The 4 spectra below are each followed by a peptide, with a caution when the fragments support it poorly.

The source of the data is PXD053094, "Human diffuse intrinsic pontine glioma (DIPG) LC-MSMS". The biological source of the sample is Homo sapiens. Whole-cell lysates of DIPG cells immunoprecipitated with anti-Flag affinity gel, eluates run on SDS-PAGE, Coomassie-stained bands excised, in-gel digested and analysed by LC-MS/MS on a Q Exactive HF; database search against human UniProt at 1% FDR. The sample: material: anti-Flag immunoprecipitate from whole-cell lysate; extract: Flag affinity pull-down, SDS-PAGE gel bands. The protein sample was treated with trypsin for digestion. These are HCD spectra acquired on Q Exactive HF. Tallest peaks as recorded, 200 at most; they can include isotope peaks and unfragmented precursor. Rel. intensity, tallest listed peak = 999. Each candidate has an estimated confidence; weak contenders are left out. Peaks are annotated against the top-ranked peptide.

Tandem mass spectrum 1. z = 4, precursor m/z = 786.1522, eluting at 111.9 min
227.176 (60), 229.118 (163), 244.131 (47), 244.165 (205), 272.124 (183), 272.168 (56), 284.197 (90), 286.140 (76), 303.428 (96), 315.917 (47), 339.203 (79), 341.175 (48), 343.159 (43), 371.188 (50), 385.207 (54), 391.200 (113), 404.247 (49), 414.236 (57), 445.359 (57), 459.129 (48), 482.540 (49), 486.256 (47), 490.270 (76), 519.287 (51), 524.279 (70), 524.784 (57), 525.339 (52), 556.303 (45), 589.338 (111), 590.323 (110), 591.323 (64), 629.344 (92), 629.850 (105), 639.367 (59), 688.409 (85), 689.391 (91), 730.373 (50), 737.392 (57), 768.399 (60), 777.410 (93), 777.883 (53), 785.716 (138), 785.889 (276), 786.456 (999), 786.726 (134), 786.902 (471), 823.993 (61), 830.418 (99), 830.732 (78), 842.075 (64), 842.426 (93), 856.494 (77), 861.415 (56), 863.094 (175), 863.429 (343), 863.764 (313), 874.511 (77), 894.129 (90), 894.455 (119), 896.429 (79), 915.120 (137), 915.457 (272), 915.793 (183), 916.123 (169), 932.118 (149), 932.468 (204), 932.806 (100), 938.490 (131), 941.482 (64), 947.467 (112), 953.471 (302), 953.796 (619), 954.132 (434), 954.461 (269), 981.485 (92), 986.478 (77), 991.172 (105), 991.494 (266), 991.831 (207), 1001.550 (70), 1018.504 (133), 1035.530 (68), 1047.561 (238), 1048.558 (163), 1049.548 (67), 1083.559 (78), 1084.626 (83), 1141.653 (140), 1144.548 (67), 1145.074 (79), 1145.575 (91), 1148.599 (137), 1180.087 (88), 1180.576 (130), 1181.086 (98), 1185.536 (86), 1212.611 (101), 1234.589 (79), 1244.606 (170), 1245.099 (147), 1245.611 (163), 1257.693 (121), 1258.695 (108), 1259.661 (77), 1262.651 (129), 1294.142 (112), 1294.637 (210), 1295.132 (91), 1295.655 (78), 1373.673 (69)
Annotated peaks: 244.165 y2, 391.200 y3, 490.270 y4, 589.338 y5, 688.409 y6, 938.490 y8, 1144.548 y20(2+), 1180.087 y21(2+), 1244.606 y22(2+), 1294.142 y23(2+), 284.197 b3, 525.339 y5-CH4SO, 874.511 y8-CH4SO, 1212.611 y22-CH4SO(2+), 1245.099 y22(2+) iso1, 1245.611 y22(2+) iso2, 1294.637 y23(2+) iso1, 1295.132 y23(2+) iso2
Peptide call: GLIDGVVEADLVEALQEFGPISYVVVM[Oxidation]PK with a calcium ion in place of two protons (+37.947 Da); the site is not settled - 40%; alternatively another sequence or form - 60%

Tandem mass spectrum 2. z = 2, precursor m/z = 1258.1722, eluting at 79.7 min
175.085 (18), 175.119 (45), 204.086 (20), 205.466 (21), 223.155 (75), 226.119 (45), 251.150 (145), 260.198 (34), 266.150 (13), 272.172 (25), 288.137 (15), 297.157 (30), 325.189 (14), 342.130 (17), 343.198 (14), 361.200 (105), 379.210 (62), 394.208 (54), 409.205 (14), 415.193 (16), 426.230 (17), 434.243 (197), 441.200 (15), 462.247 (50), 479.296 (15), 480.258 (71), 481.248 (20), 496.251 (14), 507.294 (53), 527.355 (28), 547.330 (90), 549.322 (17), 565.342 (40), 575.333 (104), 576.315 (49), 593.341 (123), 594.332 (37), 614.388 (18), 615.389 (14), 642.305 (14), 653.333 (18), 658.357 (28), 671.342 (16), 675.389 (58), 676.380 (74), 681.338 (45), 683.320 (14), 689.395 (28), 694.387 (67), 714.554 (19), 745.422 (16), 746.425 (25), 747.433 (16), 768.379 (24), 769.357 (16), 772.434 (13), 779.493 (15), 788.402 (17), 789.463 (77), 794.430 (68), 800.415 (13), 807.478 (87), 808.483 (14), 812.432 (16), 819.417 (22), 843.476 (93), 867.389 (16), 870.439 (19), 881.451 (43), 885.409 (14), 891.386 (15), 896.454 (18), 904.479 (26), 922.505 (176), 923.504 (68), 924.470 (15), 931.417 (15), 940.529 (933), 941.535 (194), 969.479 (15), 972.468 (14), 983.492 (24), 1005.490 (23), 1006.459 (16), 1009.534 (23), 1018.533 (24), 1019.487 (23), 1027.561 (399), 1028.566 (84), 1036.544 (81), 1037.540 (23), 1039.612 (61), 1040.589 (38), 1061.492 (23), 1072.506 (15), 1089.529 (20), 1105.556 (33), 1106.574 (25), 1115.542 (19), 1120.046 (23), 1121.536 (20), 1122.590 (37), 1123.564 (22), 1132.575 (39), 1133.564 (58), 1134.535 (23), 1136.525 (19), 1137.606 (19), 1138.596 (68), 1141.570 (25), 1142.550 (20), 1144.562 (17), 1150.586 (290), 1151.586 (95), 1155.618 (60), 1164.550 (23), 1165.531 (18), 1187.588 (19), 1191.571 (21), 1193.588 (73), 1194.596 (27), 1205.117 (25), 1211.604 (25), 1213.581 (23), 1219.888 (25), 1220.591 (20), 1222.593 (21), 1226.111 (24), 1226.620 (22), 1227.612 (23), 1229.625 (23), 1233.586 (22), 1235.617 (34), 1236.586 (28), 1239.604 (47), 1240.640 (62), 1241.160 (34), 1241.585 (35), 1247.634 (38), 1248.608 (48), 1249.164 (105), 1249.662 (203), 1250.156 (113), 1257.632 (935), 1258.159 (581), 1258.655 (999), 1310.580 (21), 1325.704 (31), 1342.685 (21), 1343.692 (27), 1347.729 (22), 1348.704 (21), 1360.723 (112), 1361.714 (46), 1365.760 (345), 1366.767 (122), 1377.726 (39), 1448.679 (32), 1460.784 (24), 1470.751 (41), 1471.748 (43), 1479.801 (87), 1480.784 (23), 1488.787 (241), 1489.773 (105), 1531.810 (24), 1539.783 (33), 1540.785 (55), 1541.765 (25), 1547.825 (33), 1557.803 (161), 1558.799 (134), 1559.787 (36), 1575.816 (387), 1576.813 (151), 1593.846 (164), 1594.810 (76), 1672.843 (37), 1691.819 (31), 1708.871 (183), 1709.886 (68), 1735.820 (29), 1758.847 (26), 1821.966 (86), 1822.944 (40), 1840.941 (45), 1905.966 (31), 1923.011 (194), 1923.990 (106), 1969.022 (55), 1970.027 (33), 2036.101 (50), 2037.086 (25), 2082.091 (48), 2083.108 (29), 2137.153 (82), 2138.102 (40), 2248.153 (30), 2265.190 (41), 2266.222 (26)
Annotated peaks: 260.198 y2, 434.243 y3, 547.330 y4, 675.389 y5, 746.425 y6, 843.476 y7, 940.529 y8, 1027.561 y9, 1155.618 y10, 1365.760 y12, 1479.801 y13, 1593.846 y14, 1708.871 y15, 1821.966 y16, 1923.011 y17, 2036.101 y18, 2137.153 y19, 2265.190 y20, 251.150 b2, 379.210 b3, 480.258 b4, 593.341 b5, 694.387 b6, 807.478 b7, 922.505 b8, 1036.544 b9, 1150.586 b10, 1247.634 b11, 1360.723 b12, 1488.787 b13, 1575.816 b14, 788.402 b14(2+), 1840.941 b17, 1969.022 b18, 2082.091 b19, 658.357 y5-NH3, 1137.606 y10-H2O, 1138.596 y10-NH3, 1905.966 y17-NH3, 2248.153 y20-NH3, 361.200 b3-H2O, 462.247 b4-H2O, 575.333 b5-H2O, 576.315 b5-NH3, 676.380 b6-H2O, 789.463 b7-H2O, 904.479 b8-H2O, 1132.575 b10-H2O, 1133.564 b10-NH3, 1229.625 b11-H2O, 1343.692 b12-NH3, 1471.748 b13-NH3, 1557.803 b14-H2O, 1822.944 b17-H2O, 223.155 a2, 1122.590 a10, 1460.784 a13, 1547.825 a14, 1249.164 precursor-H2O(2+), 1249.662 precursor-NH3(2+), 266.150 PPA internal, 288.137 IC[Propionamide] internal, 297.157 PAQ internal, 325.189 NPL internal, 343.198 LQT internal, 394.208 PPAQ internal, 507.294 PPAQI internal, 681.338 PPAQIC[Propionamide] internal, 747.433 y6 iso1, 808.483 b7 iso1, 923.504 b8 iso1, 941.535 y8 iso1, 1028.566 y9 iso1, 1037.540 b9 iso1, 1151.586 b10 iso1, 1250.156 precursor-NH3(2+) iso1, 1366.767 y12 iso1, 1558.799 b14-H2O iso1, 1576.813 b14 iso1, 1709.886 y15 iso1, 1970.027 b18 iso1, 2083.108 b19 iso1
Peptide call: HLQTITLDNNPLQSPPAQIC[Propionamide]IK - 90%
Molecular formula: C110H183N31O34S | Source protein: DISP complex protein LRCH3 (LRCH3, Q96II8)

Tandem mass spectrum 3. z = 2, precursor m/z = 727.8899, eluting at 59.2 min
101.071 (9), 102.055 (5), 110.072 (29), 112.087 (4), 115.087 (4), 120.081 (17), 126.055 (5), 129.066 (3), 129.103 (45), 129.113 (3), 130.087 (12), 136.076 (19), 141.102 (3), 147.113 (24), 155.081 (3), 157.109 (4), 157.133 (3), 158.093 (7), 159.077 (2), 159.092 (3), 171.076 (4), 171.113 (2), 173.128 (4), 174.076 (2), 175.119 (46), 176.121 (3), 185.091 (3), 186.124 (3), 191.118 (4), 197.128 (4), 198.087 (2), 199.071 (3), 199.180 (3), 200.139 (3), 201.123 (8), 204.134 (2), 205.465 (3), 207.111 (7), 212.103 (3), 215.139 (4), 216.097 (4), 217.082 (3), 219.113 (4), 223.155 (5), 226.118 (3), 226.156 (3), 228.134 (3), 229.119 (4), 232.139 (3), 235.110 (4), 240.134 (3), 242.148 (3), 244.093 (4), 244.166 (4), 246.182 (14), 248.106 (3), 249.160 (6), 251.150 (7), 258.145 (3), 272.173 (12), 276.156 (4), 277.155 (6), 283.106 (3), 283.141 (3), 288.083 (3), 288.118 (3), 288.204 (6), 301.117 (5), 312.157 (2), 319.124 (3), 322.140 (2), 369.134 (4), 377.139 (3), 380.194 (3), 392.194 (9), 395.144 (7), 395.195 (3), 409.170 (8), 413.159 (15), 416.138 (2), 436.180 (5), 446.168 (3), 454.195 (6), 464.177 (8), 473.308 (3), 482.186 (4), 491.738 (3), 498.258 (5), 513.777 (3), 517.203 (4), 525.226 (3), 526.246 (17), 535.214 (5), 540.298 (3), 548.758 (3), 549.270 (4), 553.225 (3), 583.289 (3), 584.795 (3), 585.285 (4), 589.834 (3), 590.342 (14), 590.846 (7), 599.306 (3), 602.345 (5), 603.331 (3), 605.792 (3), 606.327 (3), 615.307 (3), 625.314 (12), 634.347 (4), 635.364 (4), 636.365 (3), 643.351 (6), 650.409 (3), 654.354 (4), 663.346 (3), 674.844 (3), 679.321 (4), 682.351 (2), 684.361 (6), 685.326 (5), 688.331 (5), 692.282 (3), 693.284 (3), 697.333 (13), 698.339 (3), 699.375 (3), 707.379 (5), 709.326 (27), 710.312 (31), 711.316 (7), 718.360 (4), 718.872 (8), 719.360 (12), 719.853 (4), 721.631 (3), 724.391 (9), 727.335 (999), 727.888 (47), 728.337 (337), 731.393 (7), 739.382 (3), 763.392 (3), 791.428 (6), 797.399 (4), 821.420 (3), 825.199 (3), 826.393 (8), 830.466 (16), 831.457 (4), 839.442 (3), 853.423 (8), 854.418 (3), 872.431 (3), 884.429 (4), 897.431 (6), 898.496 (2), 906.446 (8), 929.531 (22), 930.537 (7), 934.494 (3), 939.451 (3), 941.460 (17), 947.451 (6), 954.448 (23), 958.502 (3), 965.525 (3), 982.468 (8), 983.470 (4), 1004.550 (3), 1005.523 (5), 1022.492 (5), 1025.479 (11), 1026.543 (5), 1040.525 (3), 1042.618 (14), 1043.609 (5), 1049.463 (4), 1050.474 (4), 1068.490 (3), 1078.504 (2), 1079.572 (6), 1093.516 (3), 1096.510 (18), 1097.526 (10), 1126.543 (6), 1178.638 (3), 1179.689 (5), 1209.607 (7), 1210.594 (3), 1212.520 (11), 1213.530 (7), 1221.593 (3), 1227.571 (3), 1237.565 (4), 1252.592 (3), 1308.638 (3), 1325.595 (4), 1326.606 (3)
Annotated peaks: 147.113 y1, 246.182 y2, 473.308 y4, 602.345 y5, 731.393 y6, 830.466 y7, 929.531 y8, 1042.618 y9, 1179.689 y10, 590.342 y10(2+), 413.159 b3, 526.246 b4, 625.314 b5, 724.391 b6, 853.423 b7, 982.468 b8, 491.738 b8(2+), 1096.510 b9, 548.758 b9(2+), 1209.607 b10, 129.103 y1-H2O, 130.087 y1-NH3, 395.144 b3-H2O, 1078.504 b9-H2O, 248.106 a2, 718.872 precursor-H2O(2+), 727.888 precursor(2+), 102.055 Imm-E, 110.072 Imm-H, 590.846 y10(2+) iso1, 930.537 y8 iso1, 983.470 b8 iso1
Peptide call: C[Propionamide]THLVVEENIVK - 70%; alternatively another sequence or form - 30%

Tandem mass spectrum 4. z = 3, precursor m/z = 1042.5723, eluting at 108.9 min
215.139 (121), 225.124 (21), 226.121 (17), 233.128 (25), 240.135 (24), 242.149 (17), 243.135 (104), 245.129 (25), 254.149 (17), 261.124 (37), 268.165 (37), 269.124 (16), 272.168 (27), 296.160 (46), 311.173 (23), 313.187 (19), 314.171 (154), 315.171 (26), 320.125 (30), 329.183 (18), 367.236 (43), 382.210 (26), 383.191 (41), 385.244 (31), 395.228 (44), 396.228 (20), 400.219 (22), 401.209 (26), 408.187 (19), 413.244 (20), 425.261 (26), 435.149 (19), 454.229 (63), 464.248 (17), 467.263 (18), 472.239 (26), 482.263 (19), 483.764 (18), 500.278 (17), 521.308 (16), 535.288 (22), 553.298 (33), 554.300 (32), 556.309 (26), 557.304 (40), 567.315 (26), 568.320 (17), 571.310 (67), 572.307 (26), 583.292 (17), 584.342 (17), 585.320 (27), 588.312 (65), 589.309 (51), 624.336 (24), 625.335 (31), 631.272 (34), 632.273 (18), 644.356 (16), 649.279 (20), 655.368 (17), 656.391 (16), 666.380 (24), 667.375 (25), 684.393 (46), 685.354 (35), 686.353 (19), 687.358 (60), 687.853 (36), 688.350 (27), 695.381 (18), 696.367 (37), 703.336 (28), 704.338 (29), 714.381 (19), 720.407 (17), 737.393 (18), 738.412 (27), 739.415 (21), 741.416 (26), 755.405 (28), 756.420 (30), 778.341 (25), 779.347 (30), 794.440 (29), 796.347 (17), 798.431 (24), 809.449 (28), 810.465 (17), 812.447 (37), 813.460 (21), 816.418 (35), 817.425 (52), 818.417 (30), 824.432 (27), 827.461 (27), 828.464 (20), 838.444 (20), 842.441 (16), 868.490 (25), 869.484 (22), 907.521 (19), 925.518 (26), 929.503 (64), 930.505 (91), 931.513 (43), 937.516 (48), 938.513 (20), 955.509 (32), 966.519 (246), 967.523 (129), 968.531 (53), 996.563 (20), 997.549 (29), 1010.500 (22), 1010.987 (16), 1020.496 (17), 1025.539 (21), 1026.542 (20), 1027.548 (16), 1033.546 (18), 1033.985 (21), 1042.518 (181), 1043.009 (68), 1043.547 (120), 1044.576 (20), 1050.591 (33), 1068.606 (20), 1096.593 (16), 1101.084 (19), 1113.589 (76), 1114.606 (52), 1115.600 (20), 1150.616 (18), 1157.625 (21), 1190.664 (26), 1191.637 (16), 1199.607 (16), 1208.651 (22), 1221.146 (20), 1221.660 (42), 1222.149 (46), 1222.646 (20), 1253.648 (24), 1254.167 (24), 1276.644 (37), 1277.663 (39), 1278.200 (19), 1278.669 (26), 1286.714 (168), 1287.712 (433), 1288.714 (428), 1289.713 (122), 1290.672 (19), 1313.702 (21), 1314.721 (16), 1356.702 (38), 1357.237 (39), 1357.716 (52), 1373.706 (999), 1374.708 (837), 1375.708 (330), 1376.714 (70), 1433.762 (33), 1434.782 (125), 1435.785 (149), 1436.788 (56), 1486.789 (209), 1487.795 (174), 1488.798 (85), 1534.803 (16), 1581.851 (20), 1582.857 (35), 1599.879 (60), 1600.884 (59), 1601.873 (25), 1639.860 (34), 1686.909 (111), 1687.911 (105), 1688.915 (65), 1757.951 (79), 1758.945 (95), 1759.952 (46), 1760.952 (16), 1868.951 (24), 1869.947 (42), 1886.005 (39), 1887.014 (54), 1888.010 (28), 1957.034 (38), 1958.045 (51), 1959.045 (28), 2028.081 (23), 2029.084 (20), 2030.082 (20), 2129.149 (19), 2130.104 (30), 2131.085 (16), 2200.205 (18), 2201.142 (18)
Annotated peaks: 425.261 y3, 685.354 y5, 798.431 y6, 966.519 y8, 483.764 y8(2+), 1113.589 y9, 557.304 y9(2+), 1276.644 y10, 1373.706 y11, 687.358 y11(2+), 1486.789 y12, 1599.879 y13, 1686.909 y14, 1757.951 y15, 1886.005 y16, 1957.034 y17, 2028.081 y18, 2129.149 y19, 1221.146 y23(2+), 243.135 b2, 314.171 b3, 413.244 b4, 500.278 b5, 571.310 b6, 684.393 b7, 741.416 b8, 812.447 b9, 996.563 b11, 1581.851 y13-H2O, 1582.857 y13-NH3, 225.124 b2-H2O, 296.160 b3-H2O, 395.228 b4-H2O, 482.263 b5-H2O, 553.298 b6-H2O, 666.380 b7-H2O, 794.440 b9-H2O, 907.521 b10-H2O, 215.139 a2, 385.244 a4, 233.128 PY-CO internal, 242.149 ALG internal, 245.129 FP internal, 261.124 PY internal, 313.187 ALGA internal, 329.183 AVSA internal, 400.219 QASL internal, 315.171 b3 iso1, 396.228 b4-H2O iso1, 554.300 b6-H2O iso1, 572.307 b6 iso1, 686.353 y5 iso1, 967.523 y8 iso1, 968.531 y8 iso2, 1374.708 y11 iso1, 1375.708 y11 iso2, 1376.714 y11 iso3, 1487.795 y12 iso1, 1488.798 y12 iso2, 1600.884 y13 iso1, 1687.911 y14 iso1, 1688.915 y14 iso2, 1758.945 y15 iso1, 1759.952 y15 iso2, 1760.952 y15 iso3, 1887.014 y16 iso1, 1888.010 y16 iso2, 1958.045 y17 iso1, 1959.045 y17 iso2, 2029.084 y18 iso1, 2030.082 y18 iso2
Peptide call: ELAVSALGAIATAAQASLLPYFPAIMEHLR picked at isotope +1 - 65%; alternatively ELAVSALGAIATAAQ[Deamidated]ASLLPYFPAIMEHLR - 5%; alternatively another sequence or form - 30%
A deamidated peptide is hard to tell from a heavier isotope of the unmodified one.